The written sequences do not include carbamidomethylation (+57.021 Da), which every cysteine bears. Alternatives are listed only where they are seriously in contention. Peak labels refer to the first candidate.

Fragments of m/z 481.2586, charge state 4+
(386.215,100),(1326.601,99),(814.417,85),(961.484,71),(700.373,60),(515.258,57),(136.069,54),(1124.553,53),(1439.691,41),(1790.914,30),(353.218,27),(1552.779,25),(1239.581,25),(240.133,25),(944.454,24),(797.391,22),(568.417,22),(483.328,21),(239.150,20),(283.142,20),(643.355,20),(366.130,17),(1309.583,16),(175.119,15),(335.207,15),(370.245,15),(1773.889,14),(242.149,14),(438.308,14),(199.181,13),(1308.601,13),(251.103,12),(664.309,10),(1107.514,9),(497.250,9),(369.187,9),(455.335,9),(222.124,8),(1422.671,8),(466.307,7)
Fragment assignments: 175.119 (y1), 386.215 (y3), 515.258 (y4), 643.355 (y5), 700.373 (y6), 814.417 (y7), 961.484 (y8), 1124.553 (y9), 1239.581 (y10), 1326.601 (y11), 1439.691 (y12), 1552.779 (y13), 242.149 (b2), 370.245 (b3), 483.328 (b4), 369.187 (y3-NH3), 497.250 (y4-H2O), 797.391 (y7-NH3), 944.454 (y8-NH3), 1107.514 (y9-NH3), 1308.601 (y11-H2O), 1309.583 (y11-NH3), 1422.671 (y12-NH3), 1790.914 (y15-H2O), 353.218 (b3-NH3), 466.307 (b4-NH3), 455.335 (a4), 366.130 (SDY internal)
Sequence: IQKLISDYFNGKEPNR
P(correct): 0.99
Runners-up: -
Molecular formula: C86H136N24O26; Theoretical neutral mass: 1921.0058 Da; Precursor mass error: -0.2 ppm; Share of listed intensity explained: 80%; Protein match: Heat shock protein 70 (SMACR_08900, A0A8S8ZGZ7); Location: 344-359; Precursor neutral mass: 1921.005 Da; Order taken from the database: I1-Q2, P14-N15

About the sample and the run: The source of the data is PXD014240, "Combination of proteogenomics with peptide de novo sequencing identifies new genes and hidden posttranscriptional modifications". The biological material was derived from Sordaria macrospora. Recorded for this sample: strain: R19027 (wild type); genotype: wild type; genome: PRJNA391581; material: mycelium; time: 7 days; medium: BMM liquid medium; method: trypsin digestion, pH 8. The proteins underwent trypsin digestion.